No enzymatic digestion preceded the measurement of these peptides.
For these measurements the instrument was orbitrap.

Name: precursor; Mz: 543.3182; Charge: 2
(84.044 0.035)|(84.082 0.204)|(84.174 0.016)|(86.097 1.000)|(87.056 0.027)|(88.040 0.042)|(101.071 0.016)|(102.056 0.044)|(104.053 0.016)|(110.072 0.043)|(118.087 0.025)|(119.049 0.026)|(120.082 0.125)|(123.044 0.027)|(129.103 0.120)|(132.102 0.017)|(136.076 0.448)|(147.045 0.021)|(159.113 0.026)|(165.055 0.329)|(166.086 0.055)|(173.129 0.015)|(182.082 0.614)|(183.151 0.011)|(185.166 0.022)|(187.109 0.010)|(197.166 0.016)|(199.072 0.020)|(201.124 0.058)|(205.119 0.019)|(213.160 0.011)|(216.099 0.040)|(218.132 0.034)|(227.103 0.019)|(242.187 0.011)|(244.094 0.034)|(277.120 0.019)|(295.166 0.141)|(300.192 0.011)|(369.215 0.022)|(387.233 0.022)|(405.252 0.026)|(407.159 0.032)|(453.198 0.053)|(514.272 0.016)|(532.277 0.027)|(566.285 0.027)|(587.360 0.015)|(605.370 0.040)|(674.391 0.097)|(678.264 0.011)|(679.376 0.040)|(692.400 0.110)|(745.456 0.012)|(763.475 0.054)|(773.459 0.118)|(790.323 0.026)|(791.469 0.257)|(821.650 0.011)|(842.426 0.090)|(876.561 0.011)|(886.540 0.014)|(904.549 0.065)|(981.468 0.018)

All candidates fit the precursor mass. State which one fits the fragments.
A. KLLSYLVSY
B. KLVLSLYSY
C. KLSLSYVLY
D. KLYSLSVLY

KLYSLSVLY, candidate D. Tally of matched b and y ions: 4 for A, 3 for B, 6 for C and 8 for D.

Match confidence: firm
Fragment ions:
- y1, 182.082
- y2, 295.166
- b2, 242.187
- b3, 405.252
- b5, 605.370
- b6, 692.400
- b7, 791.469
- b8, 904.549
- b5-H2O, 587.360
- b6-H2O, 674.391
- b7-H2O, 773.459
- b8-H2O, 886.540
- a7, 763.475
- a8, 876.561
- internal SV-CO, 159.113
- internal SL-CO, 173.129
- internal VL-CO, 185.166
- internal SV, 187.109
- internal SL, 201.124
- internal VL, 213.160
- internal LSV, 300.192
- imm K-NH3, 84.082
- imm L/I, 86.097
- imm Y, 136.076